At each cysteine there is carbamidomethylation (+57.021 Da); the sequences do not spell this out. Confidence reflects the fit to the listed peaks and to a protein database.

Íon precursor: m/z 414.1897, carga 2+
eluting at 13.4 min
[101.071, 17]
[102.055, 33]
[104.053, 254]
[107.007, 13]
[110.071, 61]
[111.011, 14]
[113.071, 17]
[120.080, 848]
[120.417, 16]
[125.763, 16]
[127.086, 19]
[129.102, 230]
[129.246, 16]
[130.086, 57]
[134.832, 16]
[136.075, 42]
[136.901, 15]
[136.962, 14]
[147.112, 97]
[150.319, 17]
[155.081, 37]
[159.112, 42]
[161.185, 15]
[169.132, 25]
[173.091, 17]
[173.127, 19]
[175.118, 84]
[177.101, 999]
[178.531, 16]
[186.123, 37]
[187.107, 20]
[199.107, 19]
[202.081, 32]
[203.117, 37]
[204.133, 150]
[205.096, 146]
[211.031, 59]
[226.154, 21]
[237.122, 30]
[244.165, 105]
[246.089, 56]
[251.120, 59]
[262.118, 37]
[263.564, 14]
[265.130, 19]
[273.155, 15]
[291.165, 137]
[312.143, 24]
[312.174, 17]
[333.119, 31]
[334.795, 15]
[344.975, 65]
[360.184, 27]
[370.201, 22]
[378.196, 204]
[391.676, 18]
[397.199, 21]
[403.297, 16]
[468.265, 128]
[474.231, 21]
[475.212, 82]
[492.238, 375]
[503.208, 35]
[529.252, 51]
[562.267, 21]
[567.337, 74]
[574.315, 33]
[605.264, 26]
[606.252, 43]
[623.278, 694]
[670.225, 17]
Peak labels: 147.11 = y(1), 204.13 = y(2), 291.17 = y(3), 378.20 = y(4), 492.24 = y(5), 623.28 = y(6), 312.14 = y(6)²⁺, 205.10 = b(2), 129.10 = y(1)-H2O, 130.09 = y(1)-NH3, 186.12 = y(2)-H2O, 187.11 = y(2)-NH3, 273.16 = y(3)-H2O, 360.18 = y(4)-H2O, 474.23 = y(5)-H2O, 475.21 = y(5)-NH3, 605.26 = y(6)-H2O, 606.25 = y(6)-NH3, 177.10 = a(2), 202.08 = int(NS), 246.09 = int(MN), 333.12 = int(MNS), 104.05 = imm M, 120.08 = imm F
Peptide call: GFMNSSGK (confidence 99%)
Error: +0.6 ppm | Backbone bonds with an ion: 6 of 7 | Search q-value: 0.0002 | Measured neutral mass: 826.365 Da | Order not shown by the fragments: G1-F2

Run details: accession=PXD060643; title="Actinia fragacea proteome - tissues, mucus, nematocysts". The sample originates from Actinia fragacea. Experimental condition: extract: SDT buffer protein extract, trypsin digest. Protein cleavage by trypsin. MS used: Q Exactive HF.